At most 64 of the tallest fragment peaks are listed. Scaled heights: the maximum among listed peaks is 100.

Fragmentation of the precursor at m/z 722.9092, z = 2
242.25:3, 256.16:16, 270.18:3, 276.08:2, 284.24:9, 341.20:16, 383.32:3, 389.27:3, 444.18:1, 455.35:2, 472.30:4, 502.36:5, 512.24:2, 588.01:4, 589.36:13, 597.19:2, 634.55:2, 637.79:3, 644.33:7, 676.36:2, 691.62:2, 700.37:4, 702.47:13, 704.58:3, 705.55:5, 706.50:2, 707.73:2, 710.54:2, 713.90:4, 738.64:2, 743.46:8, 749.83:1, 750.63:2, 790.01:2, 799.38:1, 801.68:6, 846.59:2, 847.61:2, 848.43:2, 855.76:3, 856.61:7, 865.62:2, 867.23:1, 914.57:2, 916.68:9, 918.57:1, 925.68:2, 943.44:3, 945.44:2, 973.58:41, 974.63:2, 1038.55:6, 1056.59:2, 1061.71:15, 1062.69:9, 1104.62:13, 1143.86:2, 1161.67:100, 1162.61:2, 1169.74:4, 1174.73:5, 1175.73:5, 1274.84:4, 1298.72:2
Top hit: (+57.02)-ILGMGDVLSLIEK (prob. 0.75)
Peak labels:
* 256.16 = a2
* 276.08 = y2
* 284.24 = b2
* 341.20 = b3
* 389.27 = y3
* 472.30 = b4
* 502.36 = y4
* 589.36 = y5
* 644.33 = b6
* 702.47 = y6
* 713.90 = parent-H2O++
* 743.46 = b7
* 801.68 = y7
* 856.61 = b8
* 916.68 = y8
* 943.44 = b9
* 973.58 = y9
* 974.63 = y9 13C
* 1038.55 = b10-H2O
* 1056.59 = b10
* 1104.62 = y10
* 1161.67 = y11
* 1162.61 = y11 13C
* 1169.74 = b11
* 1274.84 = y12
* 1298.72 = b12

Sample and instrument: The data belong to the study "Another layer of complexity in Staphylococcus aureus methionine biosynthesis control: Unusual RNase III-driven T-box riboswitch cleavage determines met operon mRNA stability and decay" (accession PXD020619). The origin of the sample is Staphylococcus aureus subsp. aureus str. Newman. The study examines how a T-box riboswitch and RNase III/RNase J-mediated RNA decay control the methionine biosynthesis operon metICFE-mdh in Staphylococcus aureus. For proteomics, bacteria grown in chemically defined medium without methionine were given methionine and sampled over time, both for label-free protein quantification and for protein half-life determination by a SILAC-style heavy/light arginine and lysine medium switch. Experimental condition: strain: Newman; material: cells; medium: chemically defined medium without methionine; treatment: methionine addition after methionine deprivation; dose: 10 mM methionine; time: 240 min after methionine addition; method: Orbitrap Elite, label-free. Digestion was done with trypsin. Which fragmentation method? CID. Fragments were measured at unit resolution, so match them within 0.5 m/z.